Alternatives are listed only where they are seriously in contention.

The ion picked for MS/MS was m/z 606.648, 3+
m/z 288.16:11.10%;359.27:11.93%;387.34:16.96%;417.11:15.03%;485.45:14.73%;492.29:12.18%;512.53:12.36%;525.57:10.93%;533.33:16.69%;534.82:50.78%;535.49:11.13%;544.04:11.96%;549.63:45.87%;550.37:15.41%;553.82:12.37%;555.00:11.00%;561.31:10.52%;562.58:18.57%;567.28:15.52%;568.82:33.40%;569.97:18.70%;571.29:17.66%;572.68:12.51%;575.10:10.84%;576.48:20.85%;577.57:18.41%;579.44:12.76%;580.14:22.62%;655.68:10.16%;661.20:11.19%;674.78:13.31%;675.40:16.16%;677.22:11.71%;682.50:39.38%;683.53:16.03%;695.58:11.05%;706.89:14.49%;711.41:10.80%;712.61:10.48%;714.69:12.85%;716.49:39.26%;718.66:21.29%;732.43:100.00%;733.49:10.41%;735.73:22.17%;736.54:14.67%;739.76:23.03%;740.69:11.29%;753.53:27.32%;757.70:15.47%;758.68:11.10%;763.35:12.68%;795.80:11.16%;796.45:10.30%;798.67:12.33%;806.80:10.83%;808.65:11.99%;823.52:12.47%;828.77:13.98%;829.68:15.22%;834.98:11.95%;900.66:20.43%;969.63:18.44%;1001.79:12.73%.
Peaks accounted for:
ion	m/z
y5	675.40
y6 +G	732.43
y9++ +FSV	533.33
y10++ +A	568.82
y13++ +PVV	716.49
y15++ +DV	823.52
b4	387.34
b7 +PVV	682.50
b8 +A	753.53
b9 +F	900.66
b11++ +SV	544.04
b12++ +G	572.68
b10-H2O	969.63
b11-H2O++	534.82
a4	359.27
b3 or y2	288.16
b7 13C	683.53
y6 13C	733.49
Sequence: ATDVPVVAFSVGEEELR
Confidence: 0.99
Also possible: -
Chemical formula: C80H128N20O28
Bonds covered: 7 of 16
Residues whose order the peaks leave open: A1-T2, D3-V4, P5-V7, S10-V11, E13-R17

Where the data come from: Digestion protease: trypsin. Low-resolution MS/MS; allow 0.5 m/z on fragment masses.